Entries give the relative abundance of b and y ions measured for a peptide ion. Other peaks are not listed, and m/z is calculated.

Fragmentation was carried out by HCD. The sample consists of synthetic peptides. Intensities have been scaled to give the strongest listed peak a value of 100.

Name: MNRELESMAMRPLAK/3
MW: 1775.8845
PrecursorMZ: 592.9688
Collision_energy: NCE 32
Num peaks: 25
147.113 71 y1
218.150 29 y2
387.184 12 b6++
393.736 12 y7++
402.192 6 b3
428.287 12 y4
430.700 12 b7++
459.257 12 y8++
502.773 29 y9++
531.234 12 b4
584.388 12 y5
644.318 24 b5
675.310 29 b11++
715.428 41 y6
723.836 6 b12++
773.361 47 b6
780.378 47 b13++
786.465 71 y7
815.897 100 b14++
823.429 12 y14++
860.393 59 b7
917.506 18 y8
991.434 12 b8
1004.538 24 y9
1062.471 6 b9

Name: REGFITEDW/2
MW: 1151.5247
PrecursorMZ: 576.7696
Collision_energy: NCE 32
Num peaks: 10
205.097 59 y1
286.151 3 b2
320.124 46 y2
352.690 3 b6++
449.167 3 y3
490.241 16 b4
603.325 38 b5
704.373 22 b6
833.415 43 b7
948.442 100 b8

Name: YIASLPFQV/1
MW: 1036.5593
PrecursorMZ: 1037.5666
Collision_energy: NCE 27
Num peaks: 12
246.145 13 y2
277.155 4 b2
348.192 3 b3
393.213 3 y3
435.224 8 b4
490.266 100 y4
548.308 5 b5
603.350 8 y5
690.382 2 y6
761.419 2 y7
792.429 1 b7
920.488 2 b8

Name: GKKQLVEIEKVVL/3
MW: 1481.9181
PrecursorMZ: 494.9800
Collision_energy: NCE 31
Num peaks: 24
132.102 100 y1
186.124 25 b2
231.170 39 y2
278.184 20 b5++
314.219 90 b3
327.719 67 b6++
350.734 16 y6++
392.240 28 b7++
442.277 78 b4
448.782 10 b8++
458.334 26 y4
513.303 8 b9++
555.361 48 b5
577.351 47 b10++
587.376 54 y5
626.885 92 b11++
649.408 12 y11++
654.430 44 b6
676.419 55 b12++
700.460 41 y6
783.472 34 b7
829.503 49 y7
896.556 11 b8
1025.599 18 b9

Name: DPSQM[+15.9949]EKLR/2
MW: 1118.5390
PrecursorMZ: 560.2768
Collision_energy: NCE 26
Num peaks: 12
175.119 2 y1
213.087 1 b2
288.203 1 y2
410.721 1 y6++
416.298 2 y3
454.237 9 y7++
502.763 100 y8++
545.341 1 y4
692.376 3 y5
820.435 2 y6
907.467 3 y7
945.435 1 b8

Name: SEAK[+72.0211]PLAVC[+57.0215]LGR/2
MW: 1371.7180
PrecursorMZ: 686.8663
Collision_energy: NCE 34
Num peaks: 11
175.119 51 y1
217.082 47 b2
232.140 8 y2
288.119 7 b3
385.208 4 b7++
488.235 5 b4
514.758 27 b9++
585.288 3 b5
868.477 5 b8
1028.508 100 b9
1141.592 25 b10

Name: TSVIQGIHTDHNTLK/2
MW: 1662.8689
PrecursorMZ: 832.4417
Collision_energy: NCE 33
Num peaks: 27
147.113 22 y1
189.087 29 b2
260.197 19 y2
288.155 100 b3
361.245 13 y3
401.239 28 b4
475.287 21 y4
568.296 14 y10++
586.320 13 b6
612.346 52 y5
632.326 11 y11++
652.323 16 b12++
688.868 34 y12++
699.404 8 b7
702.847 16 b13++
727.373 20 y6
738.402 8 y13++
828.421 39 y7
836.462 10 b8
965.480 75 y8
1052.537 14 b10
1078.564 11 y9
1135.585 84 y10
1189.596 6 b11
1263.644 21 y11
1303.639 9 b12
1376.728 25 y12

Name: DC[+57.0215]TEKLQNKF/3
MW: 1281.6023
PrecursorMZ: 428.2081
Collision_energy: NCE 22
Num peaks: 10
166.086 3 y1
276.065 17 b2
389.235 5 y6++
408.224 3 y3
453.756 14 y7++
504.280 100 y8++
536.283 4 y4
584.295 4 y9++
649.367 2 y5
777.462 2 y6

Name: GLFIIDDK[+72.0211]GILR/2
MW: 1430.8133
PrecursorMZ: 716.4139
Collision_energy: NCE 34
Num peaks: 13
171.113 12 b2
175.119 17 y1
288.203 10 y2
318.181 55 b3
401.287 2 y3
431.265 9 b4
458.309 10 y4
658.425 32 y5
773.452 28 y6
888.479 61 y7
1001.563 100 y8
1114.647 33 y9
1261.715 8 y10

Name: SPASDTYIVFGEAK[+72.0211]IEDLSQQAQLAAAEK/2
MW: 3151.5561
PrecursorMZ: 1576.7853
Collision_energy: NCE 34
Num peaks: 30
147.113 18 y1
185.092 16 b2
256.129 58 b3
276.155 19 y2
343.161 27 b4
347.193 45 y3
418.230 66 y4
458.188 59 b5
489.267 70 y5
559.236 49 b6
602.351 52 y6
722.299 75 b7
730.409 35 y7
801.446 68 y8
835.383 100 b8
929.505 31 y9
934.452 48 b9
1057.564 16 y10
1081.520 15 b10
1144.596 57 y11
1257.680 23 y12
1267.584 12 b12
1372.707 27 y13
1484.743 13 y27++
1501.749 32 y14
1503.733 9 b28++
1538.737 7 b14
1614.833 34 y15
1814.949 15 y16
1885.987 18 y17

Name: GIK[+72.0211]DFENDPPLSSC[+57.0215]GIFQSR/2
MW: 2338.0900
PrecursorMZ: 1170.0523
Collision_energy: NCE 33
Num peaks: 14
171.113 22 b2
175.119 55 y1
262.151 55 y2
371.229 88 b3
390.210 41 y3
486.256 32 b4
537.278 100 y4
633.324 22 b5
650.362 15 y5
707.383 49 y6
762.367 7 b6
991.437 11 b8
1251.615 18 y11
1298.626 12 b11

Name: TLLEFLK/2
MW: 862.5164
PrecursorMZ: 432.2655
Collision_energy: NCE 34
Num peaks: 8
147.113 37 y1
215.139 50 b2
260.197 47 y2
328.223 2 b3
407.265 55 y3
536.308 33 y4
649.392 100 y5
762.476 12 y6